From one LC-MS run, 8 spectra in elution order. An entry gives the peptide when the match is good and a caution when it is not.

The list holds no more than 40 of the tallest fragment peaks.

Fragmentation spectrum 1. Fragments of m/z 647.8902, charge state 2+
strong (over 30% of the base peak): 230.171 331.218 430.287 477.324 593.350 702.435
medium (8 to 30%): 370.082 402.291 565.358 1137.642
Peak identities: none made
Assignment: unidentified

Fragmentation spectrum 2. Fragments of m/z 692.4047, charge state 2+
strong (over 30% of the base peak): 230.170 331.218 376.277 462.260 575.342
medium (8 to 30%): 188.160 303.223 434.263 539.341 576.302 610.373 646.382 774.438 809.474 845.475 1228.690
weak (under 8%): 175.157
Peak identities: [(230.170, "whole tag"), (303.223, "a1"), (331.218, "b1"), (376.277, "y1"), (434.263, "a2"), (462.260, "b2"), (539.341, "y2"), (575.342, "b3"), (610.373, "y3"), (646.382, "b4"), (774.438, "b5"), (809.474, "y5"), (845.475, "b6")]
Assignment: (tmt)-TMIAQAYK(tmt)
Reliability: very high, 98%
Mass error: -3.5 ppm
Cleavages seen: 7 of 7
Protein: Complement C3a, tandem duplicate 3 (c3a.3, F1QX13)
Position in protein: 445-452

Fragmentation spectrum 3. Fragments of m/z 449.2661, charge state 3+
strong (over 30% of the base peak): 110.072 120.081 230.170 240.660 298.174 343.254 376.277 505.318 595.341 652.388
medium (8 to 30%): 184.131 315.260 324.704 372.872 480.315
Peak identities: [(110.072, "imm. H"), (120.081, "imm. F"), (230.170, "whole tag"), (240.660, "b2^2"), (298.174, "b3^2"), (315.260, "a1"), (343.254, "b1"), (376.277, "y1"), (480.315, "b2"), (505.318, "y2"), (595.341, "b3"), (652.388, "y3")]
Assignment: (tmt)-LHDVFEK(tmt)
Reliability: high, 90%
Mass error: -3.2 ppm
Cleavages seen: 6 of 6
Protein: long-chain-fatty-acid--CoA ligase (slc27a2b, F6NGD6)
Position in protein: 446-452

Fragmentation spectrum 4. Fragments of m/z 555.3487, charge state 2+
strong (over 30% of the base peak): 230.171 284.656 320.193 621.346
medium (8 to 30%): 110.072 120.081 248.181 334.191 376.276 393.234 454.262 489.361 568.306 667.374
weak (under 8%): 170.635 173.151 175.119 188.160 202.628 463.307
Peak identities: none made
Assignment: unknown

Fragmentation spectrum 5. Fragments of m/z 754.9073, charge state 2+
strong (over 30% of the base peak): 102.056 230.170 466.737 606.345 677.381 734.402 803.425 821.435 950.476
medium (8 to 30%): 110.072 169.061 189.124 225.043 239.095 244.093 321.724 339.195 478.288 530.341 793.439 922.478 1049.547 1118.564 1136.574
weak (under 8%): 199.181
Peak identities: none made
Assignment: unidentified

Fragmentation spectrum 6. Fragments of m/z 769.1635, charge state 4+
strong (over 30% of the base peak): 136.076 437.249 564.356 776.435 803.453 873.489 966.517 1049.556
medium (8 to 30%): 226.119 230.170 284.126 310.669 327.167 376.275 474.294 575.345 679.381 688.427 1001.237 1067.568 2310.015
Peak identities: none made
Assignment: none found

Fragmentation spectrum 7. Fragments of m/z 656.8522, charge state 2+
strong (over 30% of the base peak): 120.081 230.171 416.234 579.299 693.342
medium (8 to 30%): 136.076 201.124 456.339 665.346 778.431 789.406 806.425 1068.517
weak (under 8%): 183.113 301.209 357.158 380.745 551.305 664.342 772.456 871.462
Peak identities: none made
Assignment: no peptide assigned

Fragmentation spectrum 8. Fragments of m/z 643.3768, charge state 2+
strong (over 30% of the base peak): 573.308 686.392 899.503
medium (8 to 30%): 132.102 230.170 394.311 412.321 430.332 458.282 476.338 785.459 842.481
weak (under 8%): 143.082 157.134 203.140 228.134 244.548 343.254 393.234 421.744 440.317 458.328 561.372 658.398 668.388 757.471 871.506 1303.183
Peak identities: none made
Assignment: unidentified

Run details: The biological source of the sample is Danio rerio. Zebrafish were exposed for 21 days to the aromatase inhibitor fadrozole at 0, 0.1, 1 and 10 µg/L in a fish short-term reproduction assay to link aromatase inhibition with reproductive effects. Liver and gonad proteomes of each sex were quantified by TMT-6plex, with the dose groups and replicates pooled into one multiplexed run per tissue. Recorded for this sample: material: liver; time: 21 days exposure. Digestion of the proteins employed trypsin. Recorded on Q Exactive.